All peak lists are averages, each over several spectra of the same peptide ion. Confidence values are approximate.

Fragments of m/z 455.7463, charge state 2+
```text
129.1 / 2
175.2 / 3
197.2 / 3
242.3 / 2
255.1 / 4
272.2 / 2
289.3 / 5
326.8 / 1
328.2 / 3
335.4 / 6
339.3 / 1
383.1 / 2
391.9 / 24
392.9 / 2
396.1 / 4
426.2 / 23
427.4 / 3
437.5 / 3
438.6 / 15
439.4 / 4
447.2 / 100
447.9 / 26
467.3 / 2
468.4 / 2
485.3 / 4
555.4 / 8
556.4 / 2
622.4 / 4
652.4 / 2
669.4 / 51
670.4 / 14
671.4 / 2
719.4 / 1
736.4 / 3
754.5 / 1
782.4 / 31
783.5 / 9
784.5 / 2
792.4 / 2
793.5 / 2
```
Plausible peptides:
1) KINEHNR | near certain
Modifications: none
Calculated mass: 909.4781 Da
Explained intensity: 79%
Cleavages seen: 6 of 6
Protein: Apolipoprotein B (APOB, P11682)
Location: 284-290
Protein's organism: Gallus gallus
Residues the ladder does not order: none
Assignments:
```text
129.1 / 2 "unassigned"
175.2 / 3 "y1"
197.2 / 3 "unassigned"
242.3 / 2 "unassigned"
255.1 / 4 "unassigned"
272.2 / 2 "unassigned"
289.3 / 5 "y2"
326.8 / 1 "unassigned"
328.2 / 3 "a3"
335.4 / 6 "y5++"
339.3 / 1 "b3-NH3"
383.1 / 2 "unassigned"
391.9 / 24 "y6++"
392.9 / 2 "unassigned"
396.1 / 4 "unassigned"
426.2 / 23 "y3"
427.4 / 3 "y3 isotope"
437.5 / 3 "unassigned"
438.6 / 15 "unassigned"
439.4 / 4 "unassigned"
447.2 / 100 "parent-H2O++"
447.9 / 26 "unassigned"
467.3 / 2 "b4-H2O"
468.4 / 2 "b4-NH3"
485.3 / 4 "b4"
555.4 / 8 "y4"
556.4 / 2 "y4 isotope"
622.4 / 4 "b5"
652.4 / 2 "y5-NH3"
669.4 / 51 "y5"
670.4 / 14 "y5 isotope"
671.4 / 2 "unassigned"
719.4 / 1 "unassigned"
736.4 / 3 "b6"
754.5 / 1 "unassigned"
782.4 / 31 "y6"
783.5 / 9 "y6 isotope"
784.5 / 2 "unassigned"
792.4 / 2 "unassigned"
793.5 / 2 "unassigned"
```

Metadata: The sample was sourced from Gallus gallus. Method used for fragmentation: CID. Expect fragment mass errors of up to 0.5 m/z.